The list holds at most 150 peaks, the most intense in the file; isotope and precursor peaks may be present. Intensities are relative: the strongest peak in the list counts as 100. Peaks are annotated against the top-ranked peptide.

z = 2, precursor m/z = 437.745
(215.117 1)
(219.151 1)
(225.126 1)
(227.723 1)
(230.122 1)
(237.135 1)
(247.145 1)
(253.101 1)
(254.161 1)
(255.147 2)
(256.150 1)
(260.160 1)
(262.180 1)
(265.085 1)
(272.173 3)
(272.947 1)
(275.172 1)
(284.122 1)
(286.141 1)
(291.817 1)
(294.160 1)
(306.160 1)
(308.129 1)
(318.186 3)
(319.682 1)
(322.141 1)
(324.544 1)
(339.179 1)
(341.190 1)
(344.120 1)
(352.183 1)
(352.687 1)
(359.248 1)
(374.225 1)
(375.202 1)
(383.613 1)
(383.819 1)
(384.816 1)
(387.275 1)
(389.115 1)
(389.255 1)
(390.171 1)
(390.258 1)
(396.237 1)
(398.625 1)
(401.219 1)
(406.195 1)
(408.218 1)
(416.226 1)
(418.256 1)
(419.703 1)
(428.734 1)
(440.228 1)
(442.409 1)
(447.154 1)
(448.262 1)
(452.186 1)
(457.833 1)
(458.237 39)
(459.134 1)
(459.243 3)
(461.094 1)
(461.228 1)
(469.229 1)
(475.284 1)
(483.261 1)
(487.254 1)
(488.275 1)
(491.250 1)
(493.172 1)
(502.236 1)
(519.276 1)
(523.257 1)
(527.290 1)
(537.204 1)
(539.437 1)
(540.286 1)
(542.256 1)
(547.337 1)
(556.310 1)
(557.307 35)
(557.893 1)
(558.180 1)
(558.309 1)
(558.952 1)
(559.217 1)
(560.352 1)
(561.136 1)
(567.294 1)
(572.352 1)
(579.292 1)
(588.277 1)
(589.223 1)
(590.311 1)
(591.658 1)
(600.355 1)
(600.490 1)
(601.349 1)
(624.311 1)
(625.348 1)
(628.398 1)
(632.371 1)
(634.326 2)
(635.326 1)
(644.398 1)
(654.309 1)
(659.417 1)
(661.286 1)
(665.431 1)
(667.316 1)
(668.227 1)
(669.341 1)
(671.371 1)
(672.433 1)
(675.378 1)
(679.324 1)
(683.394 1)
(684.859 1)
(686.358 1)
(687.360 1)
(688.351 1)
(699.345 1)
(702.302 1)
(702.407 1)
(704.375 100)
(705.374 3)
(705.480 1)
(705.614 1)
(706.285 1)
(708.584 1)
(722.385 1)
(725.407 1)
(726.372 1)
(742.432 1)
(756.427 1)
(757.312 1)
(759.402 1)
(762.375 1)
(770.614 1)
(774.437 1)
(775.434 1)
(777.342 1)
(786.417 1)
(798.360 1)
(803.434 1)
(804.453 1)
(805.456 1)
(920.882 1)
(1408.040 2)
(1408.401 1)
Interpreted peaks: 272.173 [y2 +PR] | 401.219 [y3 +E] | 458.237 [y4 +G] | 557.307 [y5 +V] | 704.375 [y6 +F] | 318.186 [b3 +AVF] | 254.161 [y2-H2O] | 255.147 [y2-NH3] | 440.228 [y4-H2O] | 540.286 [y5-NH3] | 786.417 [y7-NH3] | 219.151 [internal-VF-CO] | 247.145 [internal-VF] | 286.141 [internal-VGE] | 256.150 [y2-NH3 iso1] | 459.243 [y4 iso1] | 558.309 [y5 iso1] | 705.374 [y6 iso1]
Interpretation: AVFVGEPR (99%)
Modifications: none
Formula: C40H63N11O11
Theoretical neutral mass: 873.4709 Da
Matched intensity: 77%
Backbone bonds with an ion: 5 of 7
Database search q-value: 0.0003

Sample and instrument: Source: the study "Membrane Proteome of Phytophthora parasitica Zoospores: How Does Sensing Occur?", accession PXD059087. Sampled organism(s): Phytophthora nicotianae. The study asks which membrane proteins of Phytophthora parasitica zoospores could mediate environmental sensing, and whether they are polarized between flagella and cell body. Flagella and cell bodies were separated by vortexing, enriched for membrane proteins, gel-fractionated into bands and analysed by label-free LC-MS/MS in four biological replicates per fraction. Experimental condition: material: zoospore flagella membrane fraction; time: zoospore stage; medium: V8 liquid medium, then 2% water agar for 7 days, zoospores released in water; extract: membrane-enriched (Mem-PER), SDS-PAGE gel band in-gel tryptic digest. The proteins underwent trypsin digestion. Acquired on timsTOF Pro.